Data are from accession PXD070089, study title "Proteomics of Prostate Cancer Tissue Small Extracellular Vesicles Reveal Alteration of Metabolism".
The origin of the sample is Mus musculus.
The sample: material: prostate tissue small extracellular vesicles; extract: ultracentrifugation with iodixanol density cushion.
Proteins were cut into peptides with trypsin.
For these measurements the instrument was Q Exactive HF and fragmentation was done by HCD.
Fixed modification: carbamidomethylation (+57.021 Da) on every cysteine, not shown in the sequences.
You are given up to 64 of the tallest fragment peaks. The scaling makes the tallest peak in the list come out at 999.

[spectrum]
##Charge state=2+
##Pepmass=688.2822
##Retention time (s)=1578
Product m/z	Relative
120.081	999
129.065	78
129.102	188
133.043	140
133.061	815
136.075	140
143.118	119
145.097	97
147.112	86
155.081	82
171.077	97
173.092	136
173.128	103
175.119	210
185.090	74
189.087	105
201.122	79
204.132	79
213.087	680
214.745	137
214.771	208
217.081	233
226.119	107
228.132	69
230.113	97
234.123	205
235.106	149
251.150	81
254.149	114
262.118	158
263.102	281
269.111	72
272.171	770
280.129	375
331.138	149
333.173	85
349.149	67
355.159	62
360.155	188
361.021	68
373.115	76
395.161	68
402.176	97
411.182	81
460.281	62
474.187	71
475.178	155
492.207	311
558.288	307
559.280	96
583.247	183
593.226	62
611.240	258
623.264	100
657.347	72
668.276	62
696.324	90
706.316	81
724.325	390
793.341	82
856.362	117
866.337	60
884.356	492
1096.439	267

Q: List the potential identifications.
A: TDEQHLCPDFN - 99%

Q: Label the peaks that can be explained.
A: 120.081 immonium F, 133.043 immonium C(cam), 133.061 y1, 185.090 internal PD-CO, 189.087 a2, 213.087 internal PD, 217.081 b2, 251.150 internal HL, 262.118 y2-H2O, 263.102 y2-NH3, 280.129 y2, 360.155 internal PDF, 373.115 internal CPD, 411.182 internal HLC, 474.187 b4, 475.178 y4-NH3, 492.207 y4, 583.247 a5, 593.226 b5-H2O, 611.240 b5, 706.316 b6-H2O, 724.325 b6, 856.362 a7, 866.337 b7-H2O, 884.356 b7, 1096.439 b9

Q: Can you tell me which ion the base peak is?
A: You are looking at immonium F at m/z 120.081, which corresponds to the immonium ion of phenylalanine.

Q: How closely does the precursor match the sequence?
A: Since the calculated m/z is 688.2828, the error works out to -0.9 ppm.